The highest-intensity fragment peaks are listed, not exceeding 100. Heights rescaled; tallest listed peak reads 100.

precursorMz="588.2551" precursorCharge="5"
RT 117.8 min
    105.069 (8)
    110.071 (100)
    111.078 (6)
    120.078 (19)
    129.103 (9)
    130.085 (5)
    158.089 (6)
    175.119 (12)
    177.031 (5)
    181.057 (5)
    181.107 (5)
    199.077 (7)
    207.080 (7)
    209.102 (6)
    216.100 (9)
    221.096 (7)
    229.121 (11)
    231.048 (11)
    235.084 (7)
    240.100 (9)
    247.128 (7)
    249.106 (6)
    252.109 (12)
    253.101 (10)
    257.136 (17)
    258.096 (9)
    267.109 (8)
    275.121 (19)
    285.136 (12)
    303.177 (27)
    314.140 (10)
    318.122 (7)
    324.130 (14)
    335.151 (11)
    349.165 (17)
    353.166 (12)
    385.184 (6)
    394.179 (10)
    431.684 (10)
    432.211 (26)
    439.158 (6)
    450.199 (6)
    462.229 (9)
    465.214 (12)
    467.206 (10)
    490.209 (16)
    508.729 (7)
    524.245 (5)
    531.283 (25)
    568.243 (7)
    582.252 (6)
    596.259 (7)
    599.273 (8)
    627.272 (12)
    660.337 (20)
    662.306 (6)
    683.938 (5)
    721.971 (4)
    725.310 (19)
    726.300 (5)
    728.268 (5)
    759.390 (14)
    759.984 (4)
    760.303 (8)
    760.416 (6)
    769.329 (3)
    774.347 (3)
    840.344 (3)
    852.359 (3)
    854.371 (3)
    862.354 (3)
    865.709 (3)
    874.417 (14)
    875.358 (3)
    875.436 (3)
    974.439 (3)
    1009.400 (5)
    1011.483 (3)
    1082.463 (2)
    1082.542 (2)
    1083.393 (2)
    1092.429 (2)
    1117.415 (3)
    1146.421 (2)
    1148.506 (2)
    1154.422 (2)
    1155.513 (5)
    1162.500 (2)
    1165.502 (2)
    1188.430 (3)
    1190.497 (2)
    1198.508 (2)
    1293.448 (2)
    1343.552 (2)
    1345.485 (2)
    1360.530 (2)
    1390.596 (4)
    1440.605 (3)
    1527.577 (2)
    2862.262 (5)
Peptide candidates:
  HNAAAMEHATAGAC[Glutathione]VDAHDVEVEGAR, probability 85%
Chemical formula: C116H181N39O45S3
Error: +5.3 ppm
Explained intensity: 42%
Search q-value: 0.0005
Annotated peaks: {"y(1) +R": 175.119, "y(3) +GA": 303.177, "y(5) +VE": 531.283, "y(6) +E": 660.337, "y(7) +V": 759.390, "y(8) +D": 874.417, "y(9) +H": 1011.483, "y(10) +A": 1082.542, "y(11)++ +D": 599.273, "y(24)++": 1343.552, "b(2) +HN": 252.109, "b(4) +AA": 394.179, "b(5) +A": 465.214, "b(6) +M": 596.259, "b(7) +E": 725.310, "b(8) +H": 862.354, "b(8)++": 431.684, "b(9)++ +A": 467.206, "b(12) +TAG": 1162.500, "b(20)+++": 759.984, "b(2)-NH3": 235.084, "b(10)-H2O++": 508.729, "int(DAH)": 324.130, "int(DAHD)": 439.158, "imm. H": 110.071}

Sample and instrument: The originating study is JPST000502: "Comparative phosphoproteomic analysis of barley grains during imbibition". Conditions of this sample: organism: Hordeum vulgare; strain: Golden Promise; material: embryo; extract: phosphopeptide enrichment (HAMMOC, titania). Cleaved with trypsin. Instrument used: TripleTOF 5600.